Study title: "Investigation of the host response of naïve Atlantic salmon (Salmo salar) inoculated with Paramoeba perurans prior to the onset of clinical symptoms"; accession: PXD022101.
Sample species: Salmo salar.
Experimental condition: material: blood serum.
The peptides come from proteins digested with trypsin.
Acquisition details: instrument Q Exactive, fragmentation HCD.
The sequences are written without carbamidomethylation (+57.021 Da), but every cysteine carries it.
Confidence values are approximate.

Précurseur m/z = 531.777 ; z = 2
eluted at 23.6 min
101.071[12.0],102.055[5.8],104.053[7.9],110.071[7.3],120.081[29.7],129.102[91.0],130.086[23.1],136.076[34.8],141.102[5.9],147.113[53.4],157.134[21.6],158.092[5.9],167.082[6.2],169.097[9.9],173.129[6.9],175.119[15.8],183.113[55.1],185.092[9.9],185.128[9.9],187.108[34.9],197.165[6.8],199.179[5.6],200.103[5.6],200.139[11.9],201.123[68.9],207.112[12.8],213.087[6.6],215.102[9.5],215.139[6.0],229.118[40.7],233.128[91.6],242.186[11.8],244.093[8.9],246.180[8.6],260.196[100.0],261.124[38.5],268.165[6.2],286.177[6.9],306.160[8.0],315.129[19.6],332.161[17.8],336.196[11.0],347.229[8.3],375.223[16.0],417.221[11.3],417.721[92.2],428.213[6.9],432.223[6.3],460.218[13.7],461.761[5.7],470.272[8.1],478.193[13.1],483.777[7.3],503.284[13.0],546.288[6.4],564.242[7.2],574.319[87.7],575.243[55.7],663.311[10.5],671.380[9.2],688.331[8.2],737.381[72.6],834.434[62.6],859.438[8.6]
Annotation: 260.196 -> y2 | 417.721 -> y7++ | 233.128 -> PY-CO internal | 129.102 -> y1-H2O | 574.319 -> y5 | 737.381 -> y6 | 201.123 -> a2 | 834.434 -> y7 | 575.243 -> PYAQD internal | 147.113 -> y1 | 229.118 -> b2 | 261.124 -> PY internal | 136.076 -> Imm-Y | 130.086 -> y1-NH3 | 315.129 -> AQD internal | 332.161 -> PYA internal | 375.223 -> y3 | 460.218 -> PYAQ internal | 478.193 -> YAQD internal | 503.284 -> y4 | 101.071 -> Imm-Q | 242.186 -> y2-H2O | 185.092 -> DP-CO internal | 244.093 -> QD internal | 688.331 -> b6 | 428.213 -> AQDL internal | 213.087 -> DP internal | 200.103 -> AQ internal
Candidates, best first:
1. LDPYAQDLK	99%
PTMs: none | Explained intensity: 73% | Cleavages seen: 7 of 8 | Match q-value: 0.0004 | Measured neutral mass: 1061.539 Da